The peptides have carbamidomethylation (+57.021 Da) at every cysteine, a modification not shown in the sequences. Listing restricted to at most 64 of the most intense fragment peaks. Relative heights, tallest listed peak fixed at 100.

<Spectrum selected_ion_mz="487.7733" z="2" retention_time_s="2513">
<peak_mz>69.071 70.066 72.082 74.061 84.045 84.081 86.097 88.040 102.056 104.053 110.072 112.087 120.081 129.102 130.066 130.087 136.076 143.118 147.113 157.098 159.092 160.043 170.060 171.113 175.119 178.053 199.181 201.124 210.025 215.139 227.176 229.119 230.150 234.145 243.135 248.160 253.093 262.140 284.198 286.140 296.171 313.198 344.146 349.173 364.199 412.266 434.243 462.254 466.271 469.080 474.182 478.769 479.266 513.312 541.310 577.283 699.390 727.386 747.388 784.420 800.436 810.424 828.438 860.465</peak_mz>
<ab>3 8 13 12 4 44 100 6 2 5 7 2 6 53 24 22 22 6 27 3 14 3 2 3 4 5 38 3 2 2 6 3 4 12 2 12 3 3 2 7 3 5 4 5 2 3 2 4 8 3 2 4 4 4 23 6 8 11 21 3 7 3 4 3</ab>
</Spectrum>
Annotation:
147.11	y1
248.16	y2
434.24	y3
157.10	b1
313.20	b2
412.27	b3
541.31	b4
727.39	b5
364.20	b5 2+
828.44	b6
130.09	y1-NH3
230.15	y2-H2O
800.44	y6-H2O
296.17	b2-NH3
810.42	b6-H2O
129.10	a1
513.31	a4
699.39	a5
478.77	parent-H2O 2+
479.27	parent-NH3 2+
201.12	int. VE-CO
229.12	int. VE
72.08	V immonium
74.06	T immonium
84.05	E-H2O immonium
84.08	K-NH3 immonium
86.10	L/I immonium
102.06	E immonium
112.09	R-NH3 immonium
159.09	W immonium
Proposed peptide: [Carbamyl]-LRVEWTK
Estimated confidence: 75%
Other possibilities: none found
Observed mass: 973.532 Da

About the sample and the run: Sample source (organism): Arabidopsis thaliana. Sample details: strain: Col-0; material: seedlings; time: 2 weeks old. Peptides were produced with trypsin as the protease. Spectra from Q Exactive, fragmentation method HCD.